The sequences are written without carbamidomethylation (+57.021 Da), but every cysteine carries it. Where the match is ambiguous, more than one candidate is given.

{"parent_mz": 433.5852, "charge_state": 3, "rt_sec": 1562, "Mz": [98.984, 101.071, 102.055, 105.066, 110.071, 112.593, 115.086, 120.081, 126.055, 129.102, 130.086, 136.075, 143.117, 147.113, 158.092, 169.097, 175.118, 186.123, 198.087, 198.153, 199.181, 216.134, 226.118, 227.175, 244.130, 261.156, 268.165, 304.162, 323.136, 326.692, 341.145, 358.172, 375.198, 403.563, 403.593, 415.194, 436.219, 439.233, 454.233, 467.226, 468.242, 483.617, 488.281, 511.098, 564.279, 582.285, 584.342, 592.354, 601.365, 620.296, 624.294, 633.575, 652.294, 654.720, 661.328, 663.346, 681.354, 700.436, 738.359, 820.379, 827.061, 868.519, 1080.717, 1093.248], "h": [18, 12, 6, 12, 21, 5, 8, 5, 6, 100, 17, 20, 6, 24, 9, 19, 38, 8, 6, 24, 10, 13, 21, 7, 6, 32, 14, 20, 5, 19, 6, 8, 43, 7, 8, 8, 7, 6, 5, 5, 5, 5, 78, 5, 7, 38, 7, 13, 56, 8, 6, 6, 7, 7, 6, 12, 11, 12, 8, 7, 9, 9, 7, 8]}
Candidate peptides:
#1 QSSKPAVLLNNK (0.99)
Modified residues: none; Chemical formula: C56H99N17O18; Precursor mass error: -1.3 ppm; Intensity explained: 50%; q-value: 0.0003
Peaks accounted for:
147.113 → y1
261.156 → y2
375.198 → y3
488.281 → y4
601.365 → y5
700.436 → y6
868.519 → y8
129.102 → y1-H2O
130.086 → y1-NH3
244.130 → y2-NH3
358.172 → y3-NH3
584.342 → y5-NH3
198.087 → b2-H2O
582.285 → b6-NH3
681.354 → b7-NH3
101.071 → a1
268.165 → int PAV

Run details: The sample was prepared from Schistosoma mansoni. Recorded for this sample: material: esophageal fragment of adult worm; time: adult, 45 days after mouse infection. Digested with trypsin. MS instrument: Q Exactive HF.